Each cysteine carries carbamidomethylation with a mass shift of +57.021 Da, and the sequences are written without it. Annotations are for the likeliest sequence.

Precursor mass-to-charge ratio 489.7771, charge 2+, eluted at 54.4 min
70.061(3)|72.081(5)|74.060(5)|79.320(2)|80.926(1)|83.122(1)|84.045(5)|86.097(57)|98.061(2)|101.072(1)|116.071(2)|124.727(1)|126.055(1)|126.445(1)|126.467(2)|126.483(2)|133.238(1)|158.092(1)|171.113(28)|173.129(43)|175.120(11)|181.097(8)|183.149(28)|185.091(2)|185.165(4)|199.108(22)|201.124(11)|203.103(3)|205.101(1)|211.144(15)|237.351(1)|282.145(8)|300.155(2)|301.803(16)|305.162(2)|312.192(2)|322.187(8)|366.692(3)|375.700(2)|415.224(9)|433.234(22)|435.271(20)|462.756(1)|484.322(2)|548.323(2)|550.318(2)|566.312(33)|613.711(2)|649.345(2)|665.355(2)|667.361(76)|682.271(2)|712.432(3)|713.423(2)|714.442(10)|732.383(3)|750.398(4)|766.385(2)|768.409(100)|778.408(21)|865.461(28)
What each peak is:
74.060  T immonium
86.097  L/I immonium
158.092  y1-NH3
171.113  internal PT-CO
175.120  y1
181.097  internal PT-H2O
183.149  a2
185.091  internal TT-H2O
199.108  internal PT
203.103  internal TT
211.144  b2
282.145  internal PTT-H2O
300.155  internal PTT
305.162  y2-NH3
312.192  b3
322.187  y2
375.700  y6-H2O^2+
433.234  y7^2+
435.271  y3
566.312  y4
649.345  y5-H2O
667.361  y5
750.398  y6-H2O
768.409  y6
865.461  y7
Sequence: LPTTMLFR
Conf.: almost certain, 99%
Next best: none found
PTMs: none; Molecular formula: C45H75N11O11S; Calculated monoisotopic mass: 977.5368 Da; Intensity explained: 74%; Cleavages seen: 7 of 7; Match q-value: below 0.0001; From protein: PITH domain-containing protein (SMACR_05952, A0A8S8ZSY9); Location: 135-142

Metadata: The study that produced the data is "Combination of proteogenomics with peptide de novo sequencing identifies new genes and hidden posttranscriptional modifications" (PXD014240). Organism of origin: Sordaria macrospora. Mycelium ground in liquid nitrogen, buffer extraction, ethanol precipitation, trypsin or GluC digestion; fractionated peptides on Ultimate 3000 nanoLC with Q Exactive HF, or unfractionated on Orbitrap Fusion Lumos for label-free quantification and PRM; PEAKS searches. Sample conditions: strain: R19027 (wild type); genotype: wild type; genome: PRJNA391581; material: mycelium; time: 7 days; medium: BMM liquid medium; method: trypsin digestion, pH 8. Cleavage enzyme: trypsin.